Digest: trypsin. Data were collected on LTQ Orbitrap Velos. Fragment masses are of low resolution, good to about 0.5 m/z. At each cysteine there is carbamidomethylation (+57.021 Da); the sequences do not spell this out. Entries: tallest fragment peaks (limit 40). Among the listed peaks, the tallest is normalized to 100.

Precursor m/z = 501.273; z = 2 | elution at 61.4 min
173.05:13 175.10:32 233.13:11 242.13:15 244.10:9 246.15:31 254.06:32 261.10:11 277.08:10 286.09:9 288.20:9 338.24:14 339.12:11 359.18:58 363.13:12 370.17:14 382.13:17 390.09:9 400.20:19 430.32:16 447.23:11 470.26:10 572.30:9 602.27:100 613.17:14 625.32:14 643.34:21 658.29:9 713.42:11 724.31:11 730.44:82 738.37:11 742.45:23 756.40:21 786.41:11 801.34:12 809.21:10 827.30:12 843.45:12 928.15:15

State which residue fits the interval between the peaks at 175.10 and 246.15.
It works out to 71.05, which fits alanine (A) (residue mass 71.04).

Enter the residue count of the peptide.
Its length is 9 residues.

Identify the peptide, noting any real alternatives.
- ASLQNELAR	99%

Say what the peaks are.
{"y5": 602.27, "y6": 730.44, "y3": 359.18, "y1": 175.10, "b3-H2O": 254.06, "y2": 246.15, "b6": 643.34, "b7": 756.40, "b4": 400.20, "b4-H2O": 382.13, "b6-H2O": 625.32, "b8": 827.30, "y7": 843.45, "b7-H2O": 738.37, "y4-H2O": 470.26, "a3": 244.10}

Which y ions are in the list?
y1, y2, y3, y5, y6 and y7.